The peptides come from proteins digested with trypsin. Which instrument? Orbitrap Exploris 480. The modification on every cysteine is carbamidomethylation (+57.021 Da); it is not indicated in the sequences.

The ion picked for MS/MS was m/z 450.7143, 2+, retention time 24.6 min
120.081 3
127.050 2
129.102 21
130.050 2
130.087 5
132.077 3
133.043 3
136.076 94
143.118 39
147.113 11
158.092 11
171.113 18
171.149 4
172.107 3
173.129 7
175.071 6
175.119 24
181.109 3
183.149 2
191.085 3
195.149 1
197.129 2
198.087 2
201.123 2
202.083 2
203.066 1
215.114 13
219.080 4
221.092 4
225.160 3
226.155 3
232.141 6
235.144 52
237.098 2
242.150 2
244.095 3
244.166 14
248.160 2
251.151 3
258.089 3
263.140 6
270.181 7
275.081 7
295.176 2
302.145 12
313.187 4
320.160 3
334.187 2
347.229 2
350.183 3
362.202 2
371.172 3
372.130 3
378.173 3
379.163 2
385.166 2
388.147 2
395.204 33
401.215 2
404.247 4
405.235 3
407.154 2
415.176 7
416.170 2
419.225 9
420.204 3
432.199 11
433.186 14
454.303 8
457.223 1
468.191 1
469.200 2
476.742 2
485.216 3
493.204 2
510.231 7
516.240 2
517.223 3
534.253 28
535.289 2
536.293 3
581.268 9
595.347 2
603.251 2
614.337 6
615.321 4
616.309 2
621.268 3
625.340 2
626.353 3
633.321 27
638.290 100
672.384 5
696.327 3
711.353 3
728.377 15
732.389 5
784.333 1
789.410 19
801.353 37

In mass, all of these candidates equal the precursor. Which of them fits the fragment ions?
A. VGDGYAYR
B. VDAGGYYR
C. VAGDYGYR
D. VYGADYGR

Option D: VYGADYGR. Compare the matched b and y ions: 2 for A, 2 for B, 4 for C and 9 for D.

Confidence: 99%
Ions assigned: imm. Y = 136.08; y1-17 = 158.09; y1 = 175.12; y2-17 = 215.11; internal-YG = 221.09; y2 = 232.14; a2 = 235.14; internal-GAD = 244.10; b2 = 263.14; b3 = 320.16; y3 = 395.20; internal-YGAD = 407.15; y4-17 = 493.20; y4 = 510.23; y5 = 581.27; y6-17 = 621.27; y6 = 638.29; y7-17 = 784.33; y7 = 801.35